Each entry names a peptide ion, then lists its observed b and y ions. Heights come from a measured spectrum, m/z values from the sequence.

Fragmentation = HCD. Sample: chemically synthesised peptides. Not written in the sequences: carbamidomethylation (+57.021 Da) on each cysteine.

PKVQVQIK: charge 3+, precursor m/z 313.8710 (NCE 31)
<pre>
147.113 = 100 <y1>;
226.155 = 38 <b2>;
244.166 = 3 <y4^2+>;
260.197 = 43 <y2>;
276.679 = 8 <b5^2+>;
308.195 = 7 <y5^2+>;
325.223 = 23 <b3>;
340.708 = 6 <b6^2+>;
388.255 = 17 <y3>;
421.777 = 10 <y7^2+>;
453.282 = 23 <b4>;
487.324 = 19 <y4>;
552.350 = 7 <b5>;
615.382 = 10 <y5>;
680.409 = 4 <b6>;
714.451 = 7 <y6>
</pre>

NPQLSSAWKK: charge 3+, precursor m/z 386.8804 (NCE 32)
<pre>
147.113 = 100 <y1>;
212.103 = 9 <b2>;
231.147 = 13 <y3^2+>;
266.666 = 16 <y4^2+>;
275.208 = 65 <y2>;
310.182 = 19 <y5^2+>;
340.162 = 18 <b3>;
353.698 = 42 <y6^2+>;
410.240 = 23 <y7^2+>;
453.246 = 7 <b4>;
461.287 = 82 <y3>;
474.269 = 2 <y8^2+>;
522.795 = 10 <y9^2+>;
532.324 = 39 <y4>;
540.278 = 3 <b5>;
619.356 = 41 <y5>;
706.388 = 48 <y6>;
819.472 = 17 <y7>;
947.531 = 3 <y8>
</pre>

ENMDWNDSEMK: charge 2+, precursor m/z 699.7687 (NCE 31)
<pre>
147.113 = 32 <y1>;
244.093 = 60 <b2>;
278.153 = 39 <y2>;
375.133 = 3 <b3>;
407.196 = 8 <y3>;
455.192 = 5 <y7^2+>;
494.228 = 34 <y4>;
609.255 = 32 <y5>;
723.298 = 96 <y6>;
909.377 = 81 <y7>;
1024.404 = 100 <y8>;
1155.445 = 44 <y9>
</pre>

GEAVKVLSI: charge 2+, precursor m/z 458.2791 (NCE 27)
<pre>
132.102 = 44 <y1>;
187.071 = 100 <b2>;
219.134 = 58 <y2>;
258.108 = 36 <b3>;
332.218 = 3 <y3>;
357.177 = 12 <b4>;
365.247 = 3 <y7^2+>;
392.732 = 2 <b8^2+>;
431.286 = 3 <y4>;
485.272 = 2 <b5>;
559.381 = 45 <y5>;
584.340 = 18 <b6>;
658.450 = 33 <y6>;
697.424 = 31 <b7>;
729.487 = 77 <y7>;
784.456 = 31 <b8>
</pre>

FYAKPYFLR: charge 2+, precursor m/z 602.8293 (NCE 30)
<pre>
175.119 = 7 <y1>;
311.139 = 24 <b2>;
348.197 = 4 <y5^2+>;
382.176 = 8 <b3>;
412.245 = 8 <y6^2+>;
447.763 = 7 <y7^2+>;
510.271 = 1 <b4>;
529.295 = 15 <y8^2+>;
598.335 = 2 <y4>;
695.388 = 100 <y5>;
823.482 = 14 <y6>;
894.520 = 42 <y7>;
1057.583 = 3 <y8>
</pre>

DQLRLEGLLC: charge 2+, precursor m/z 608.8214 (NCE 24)
<pre>
179.048 = 100 <y1>;
244.093 = 5 <b2>;
292.133 = 56 <y2>;
405.217 = 2 <y3>;
462.238 = 7 <y4>;
463.259 = 11 <b8^2+>;
513.278 = 3 <b4>;
519.801 = 7 <b9^2+>;
591.281 = 2 <y5>;
626.362 = 4 <b5>;
704.365 = 2 <y6>;
755.405 = 13 <b6>;
812.426 = 6 <b7>;
860.466 = 3 <y7>;
925.510 = 61 <b8>;
973.550 = 5 <y8>;
1038.594 = 77 <b9>
</pre>

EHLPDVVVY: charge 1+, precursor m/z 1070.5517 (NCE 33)
<pre>
267.109 = 70 <b2>;
281.150 = 2 <y2>;
380.193 = 100 <b3>;
592.273 = 9 <b5>;
691.341 = 30 <b6>;
790.409 = 19 <b7>;
804.450 = 2 <y7>;
889.478 = 8 <b8>
</pre>

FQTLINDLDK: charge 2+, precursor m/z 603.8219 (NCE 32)
<pre>
147.113 = 9 <y1>;
262.140 = 15 <y2>;
276.134 = 59 <b2>;
375.224 = 16 <y3>;
377.182 = 13 <b3>;
490.251 = 17 <y4>;
603.350 = 10 <b5>;
604.294 = 50 <y5>;
717.378 = 44 <y6>;
830.462 = 30 <y7>;
931.509 = 100 <y8>;
1059.568 = 3 <y9>
</pre>

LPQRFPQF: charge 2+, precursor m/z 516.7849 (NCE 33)
<pre>
166.086 = 22 <y1>;
211.144 = 5 <b2>;
294.145 = 2 <y2>;
321.690 = 3 <b5^2+>;
370.216 = 3 <b6^2+>;
391.198 = 10 <y3>;
434.245 = 5 <b7^2+>;
460.243 = 100 <y7^2+>;
495.304 = 9 <b4>;
538.266 = 3 <y4>;
642.372 = 11 <b5>;
694.367 = 14 <y5>;
822.426 = 43 <y6>;
867.484 = 7 <b7>;
919.478 = 38 <y7>
</pre>

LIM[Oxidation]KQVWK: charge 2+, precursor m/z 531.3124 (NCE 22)
<pre>
147.113 = 39 <y1>;
227.175 = 45 <b2>;
333.192 = 29 <y2>;
374.211 = 19 <b3>;
418.228 = 98 <y6^2+>;
432.261 = 5 <y3>;
458.260 = 6 <b7^2+>;
474.770 = 55 <y7^2+>;
502.306 = 15 <b4>;
560.319 = 19 <y4>;
630.364 = 12 <b5>;
688.414 = 28 <y5>;
729.433 = 30 <b6>;
835.449 = 100 <y6>;
915.512 = 43 <b7>
</pre>

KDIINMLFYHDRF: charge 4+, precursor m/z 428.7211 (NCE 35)
<pre>
166.086 = 8 <y1>;
244.129 = 38 <b2>;
287.640 = 75 <y4^2+>;
322.187 = 34 <y2>;
357.213 = 100 <b3>;
369.172 = 65 <y5^2+>;
437.214 = 39 <y3>;
442.706 = 73 <y6^2+>;
470.297 = 21 <b4>;
499.248 = 32 <y7^2+>;
564.768 = 7 <y8^2+>;
574.273 = 79 <y4>;
584.340 = 10 <b5>;
621.790 = 2 <y9^2+>;
715.381 = 4 <b6>;
737.337 = 63 <y5>;
884.405 = 31 <y6>;
997.489 = 9 <y7>
</pre>

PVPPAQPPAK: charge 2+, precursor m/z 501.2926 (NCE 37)
<pre>
147.113 = 18 <y1>;
197.128 = 22 <b2>;
218.150 = 4 <y2>;
315.203 = 11 <y3>;
354.706 = 55 <y7^2+>;
403.232 = 76 <y8^2+>;
412.255 = 100 <y4>;
540.314 = 8 <y5>;
611.351 = 16 <y6>;
708.404 = 79 <y7>;
805.457 = 50 <y8>
</pre>

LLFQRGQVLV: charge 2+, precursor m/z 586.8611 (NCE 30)
<pre>
118.086 = 10 <y1>;
227.175 = 47 <b2>;
231.170 = 59 <y2>;
330.239 = 3 <y3>;
374.244 = 3 <b3>;
422.245 = 37 <b7^2+>;
471.780 = 35 <b8^2+>;
473.777 = 3 <y8^2+>;
528.322 = 4 <b9^2+>;
658.404 = 6 <b5>;
671.420 = 6 <y6>;
715.425 = 3 <b6>;
799.478 = 14 <y7>;
843.484 = 45 <b7>;
942.552 = 100 <b8>;
946.547 = 61 <y8>;
1055.636 = 11 <b9>;
1059.631 = 7 <y9>
</pre>

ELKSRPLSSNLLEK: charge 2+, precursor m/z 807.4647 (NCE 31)
<pre>
147.113 = 71 <y1>;
276.155 = 100 <y2>;
389.239 = 57 <y3>;
502.324 = 14 <y4>;
556.807 = 43 <b10^2+>;
613.349 = 57 <b11^2+>;
614.362 = 43 <b5>;
669.891 = 43 <b12^2+>;
686.401 = 14 <y12^2+>;
734.412 = 57 <b13^2+>;
742.943 = 29 <y13^2+>;
1000.567 = 29 <y9>;
1112.606 = 43 <b10>;
1225.690 = 57 <b11>;
1338.774 = 71 <b12>;
1467.817 = 43 <b13>
</pre>